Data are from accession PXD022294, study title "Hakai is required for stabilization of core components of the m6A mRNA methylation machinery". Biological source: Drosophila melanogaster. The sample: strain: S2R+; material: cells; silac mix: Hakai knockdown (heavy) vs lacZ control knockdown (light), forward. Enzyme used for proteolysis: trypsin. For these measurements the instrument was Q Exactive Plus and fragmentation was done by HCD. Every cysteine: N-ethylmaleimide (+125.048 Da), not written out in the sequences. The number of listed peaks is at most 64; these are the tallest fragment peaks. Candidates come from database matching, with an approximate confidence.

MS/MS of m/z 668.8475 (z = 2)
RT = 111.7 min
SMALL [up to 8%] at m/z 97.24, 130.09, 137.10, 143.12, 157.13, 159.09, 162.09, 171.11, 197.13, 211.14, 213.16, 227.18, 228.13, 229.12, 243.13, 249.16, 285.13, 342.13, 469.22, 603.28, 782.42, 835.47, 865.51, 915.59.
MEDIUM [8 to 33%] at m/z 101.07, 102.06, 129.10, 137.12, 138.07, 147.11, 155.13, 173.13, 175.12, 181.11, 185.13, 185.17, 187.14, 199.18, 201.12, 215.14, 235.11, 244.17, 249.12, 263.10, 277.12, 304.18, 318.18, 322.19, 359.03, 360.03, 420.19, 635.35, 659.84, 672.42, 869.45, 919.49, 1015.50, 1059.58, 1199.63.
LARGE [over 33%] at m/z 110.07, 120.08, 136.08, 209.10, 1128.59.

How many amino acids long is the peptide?
Peptide length = 10 residues.

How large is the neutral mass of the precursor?
Multiplying (m/z − 1.00728) by 2 gives a neutral mass of 1335.680 Da.

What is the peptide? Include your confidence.
HALCDIWVVR (prob. 99%)

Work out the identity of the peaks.
110.07 = Imm-H, 157.13 = int AL-CO, 159.09 = Imm-W, 175.12 = y1, 181.11 = a2, 185.13 = int AL, 201.12 = int DI-CO, 209.10 = b2, 229.12 = int DI, 304.18 = b3-H2O, 322.19 = b3, 659.84 = prec-H2O++, 672.42 = y5, 1015.50 = y7, 1128.59 = y8, 1199.63 = y9

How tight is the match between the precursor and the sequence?
The calculated m/z comes out at 668.8452, for an error of +3.5 ppm.

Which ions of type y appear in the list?
y1, y5, y7, y8 and y9.

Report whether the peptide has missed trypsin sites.
None present.